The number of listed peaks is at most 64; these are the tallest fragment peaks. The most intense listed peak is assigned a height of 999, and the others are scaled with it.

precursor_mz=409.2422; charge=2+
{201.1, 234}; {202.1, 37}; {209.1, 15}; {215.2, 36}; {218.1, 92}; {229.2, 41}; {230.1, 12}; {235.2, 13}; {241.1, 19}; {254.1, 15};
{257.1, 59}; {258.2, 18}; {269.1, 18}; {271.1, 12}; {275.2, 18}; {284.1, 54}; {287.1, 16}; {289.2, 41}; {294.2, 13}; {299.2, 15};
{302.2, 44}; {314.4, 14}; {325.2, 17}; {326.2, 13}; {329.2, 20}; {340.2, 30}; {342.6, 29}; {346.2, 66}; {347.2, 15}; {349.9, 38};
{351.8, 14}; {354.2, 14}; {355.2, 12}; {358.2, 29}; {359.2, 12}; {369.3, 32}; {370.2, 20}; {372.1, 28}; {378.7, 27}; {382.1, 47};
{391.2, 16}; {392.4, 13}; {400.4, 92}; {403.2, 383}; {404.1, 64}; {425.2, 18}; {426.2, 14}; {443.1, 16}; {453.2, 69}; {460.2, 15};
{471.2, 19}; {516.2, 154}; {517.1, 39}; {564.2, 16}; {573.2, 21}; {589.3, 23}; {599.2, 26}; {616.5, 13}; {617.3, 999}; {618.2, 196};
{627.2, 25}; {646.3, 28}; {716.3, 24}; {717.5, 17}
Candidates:
#1 TVTIGGAAK | very high
Modified residues: none; Calculated monoisotopic mass: 816.4705 Da; Bonds covered: 7 of 8; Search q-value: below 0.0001; Source protein: Arginine biosynthesis bifunctional protein ArgJ (argJ, P36843); Protein positions: 174-182; Protein's organism: Bacillus subtilis; Residues the ladder does not order: A8-K9
Peaks accounted for: 201.1 [b2], 218.1 [y2], 284.1 [b3-H2O], 289.2 [y3], 302.2 [b3], 346.2 [y4], 400.4 [precursor-H2O++], 403.2 [y5], 404.1 [y5 isotope], 516.2 [y6], 517.1 [y6 isotope], 599.2 [y7-H2O], 617.3 [y7], 618.2 [y7 isotope], 716.3 [y8]

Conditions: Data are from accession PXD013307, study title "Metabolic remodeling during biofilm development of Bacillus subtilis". Species: Bacillus subtilis subsp. subtilis NCIB 3610 = ATCC 6051 = DSM 10. The peptides result from digestion with trypsin. Fragmentation = HCD. Fragment masses are of low resolution, good to about 0.5 m/z.